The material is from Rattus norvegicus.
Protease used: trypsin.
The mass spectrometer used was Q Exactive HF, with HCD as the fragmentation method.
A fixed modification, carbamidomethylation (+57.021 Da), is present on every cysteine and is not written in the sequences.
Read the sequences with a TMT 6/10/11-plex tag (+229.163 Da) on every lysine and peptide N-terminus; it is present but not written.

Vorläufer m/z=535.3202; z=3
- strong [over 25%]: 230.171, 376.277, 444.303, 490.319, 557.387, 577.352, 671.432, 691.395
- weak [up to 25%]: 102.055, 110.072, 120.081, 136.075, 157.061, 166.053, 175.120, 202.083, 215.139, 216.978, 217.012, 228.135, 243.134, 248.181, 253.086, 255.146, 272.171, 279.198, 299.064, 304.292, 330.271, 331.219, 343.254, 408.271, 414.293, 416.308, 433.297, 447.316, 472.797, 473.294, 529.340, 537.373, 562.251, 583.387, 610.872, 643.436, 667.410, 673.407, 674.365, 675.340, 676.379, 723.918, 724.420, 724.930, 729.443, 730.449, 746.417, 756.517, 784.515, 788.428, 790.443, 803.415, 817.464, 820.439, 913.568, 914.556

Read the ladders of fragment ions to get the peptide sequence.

Given a precursor m/z of 535.3202 and a charge of 3+, the neutral mass equals 1602.939 Da.

y ions in order from the C-terminus, measured from water plus a proton (19.018):
y1 376.277: +357.259 = K(+229.16)
y2 490.319: +114.042 = N
y3 577.352: +87.033 = S
y4 691.395: +114.043 = N
y5 820.439: +129.044 = E
MH+ exceeds the last y ion by 783.51, corresponding to a stretch of undetermined residues

b series, reading in from the N-terminus, initial value a proton (1.007):
b1 331.219: +330.212 = T with the terminal +229.16
b2 444.303: +113.084 = L/I
b3 557.387: +113.084 = L/I
b4 671.432: +114.045 = N
b5 784.515: +113.083 = L/I

TILNLENSNK matches; calculated mass 1602.935 Da. Note that the steps do not separate L from I.

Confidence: firm
Marked peaks: imm(E) (102.055) | int NS (202.083) | int LE-CO (215.139) | int LN (228.135) | cleaved tag (230.171) | int LE (243.134) | b1 (331.219) | y1 (376.277) | a2 (416.308) | b2 (444.303) | y2-NH3 (473.294) | y2 (490.319) | b3 (557.387) | y3 (577.352) | a4 (643.436) | b4 (671.432) | y4-NH3 (674.365) | y4 (691.395) | a5 (756.517) | b5 (784.515) | y5-NH3 (803.415) | y5 (820.439)